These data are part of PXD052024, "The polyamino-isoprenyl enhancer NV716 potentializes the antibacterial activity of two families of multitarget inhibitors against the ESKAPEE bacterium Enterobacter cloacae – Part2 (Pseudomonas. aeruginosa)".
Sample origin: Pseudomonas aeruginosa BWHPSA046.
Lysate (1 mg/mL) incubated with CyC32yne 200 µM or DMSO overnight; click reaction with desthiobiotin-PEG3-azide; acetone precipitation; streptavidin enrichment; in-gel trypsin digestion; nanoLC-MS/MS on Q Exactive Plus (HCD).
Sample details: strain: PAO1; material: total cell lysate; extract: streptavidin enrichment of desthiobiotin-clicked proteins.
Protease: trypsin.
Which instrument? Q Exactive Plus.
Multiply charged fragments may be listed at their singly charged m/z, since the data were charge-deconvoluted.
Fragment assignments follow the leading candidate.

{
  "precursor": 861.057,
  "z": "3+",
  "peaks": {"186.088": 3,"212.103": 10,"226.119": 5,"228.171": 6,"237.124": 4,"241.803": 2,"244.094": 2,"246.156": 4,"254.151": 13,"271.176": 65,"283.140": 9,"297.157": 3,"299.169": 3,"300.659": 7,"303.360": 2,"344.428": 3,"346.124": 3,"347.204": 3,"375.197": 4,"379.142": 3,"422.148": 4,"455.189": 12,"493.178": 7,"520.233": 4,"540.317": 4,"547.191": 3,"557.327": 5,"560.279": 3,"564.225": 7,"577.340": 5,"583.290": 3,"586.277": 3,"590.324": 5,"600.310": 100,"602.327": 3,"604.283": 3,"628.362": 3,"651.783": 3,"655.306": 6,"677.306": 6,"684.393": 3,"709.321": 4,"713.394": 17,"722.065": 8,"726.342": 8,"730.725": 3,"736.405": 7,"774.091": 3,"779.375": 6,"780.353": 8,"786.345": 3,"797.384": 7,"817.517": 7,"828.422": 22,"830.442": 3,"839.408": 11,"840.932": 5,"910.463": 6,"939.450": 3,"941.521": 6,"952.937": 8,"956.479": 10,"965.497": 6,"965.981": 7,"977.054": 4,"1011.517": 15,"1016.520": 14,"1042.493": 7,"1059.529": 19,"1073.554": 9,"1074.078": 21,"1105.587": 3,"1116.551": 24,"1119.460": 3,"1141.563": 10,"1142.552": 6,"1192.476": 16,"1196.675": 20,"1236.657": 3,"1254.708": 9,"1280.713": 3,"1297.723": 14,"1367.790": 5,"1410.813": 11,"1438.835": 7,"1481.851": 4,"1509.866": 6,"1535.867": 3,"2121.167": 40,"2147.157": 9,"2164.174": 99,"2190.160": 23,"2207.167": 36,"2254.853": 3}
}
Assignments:
m/z 226.119: internal-PAG
m/z 271.176: a3
m/z 297.157: internal-PQA
m/z 299.169: b3
m/z 300.659: y5 2+
m/z 375.197: y3
m/z 379.142: internal-C(+57.02)FA
m/z 422.148: internal-NC(+57.02)F
m/z 600.310: y5
m/z 677.306: b6
m/z 713.394: y6
m/z 828.422: y7
m/z 939.450: y8-NH3
m/z 952.937: y17 2+
m/z 956.479: y8
m/z 1141.563: y10
Top hit: AINC(+57.02)FAPAGYNTC(+57.02)GQQDIPQAER
Match confidence: 0.90
Modified residues: carbamidomethylation on C4 and carbamidomethylation on C13 | Calculated mass: 2580.1486 Da | Share of listed intensity explained: 28% | Cleavages seen: 8 of 22 | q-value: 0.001 | Order not shown by the fragments: A1-N3, C4-A6, P7-C13, G14-Q15, P19-Q20, A21-R23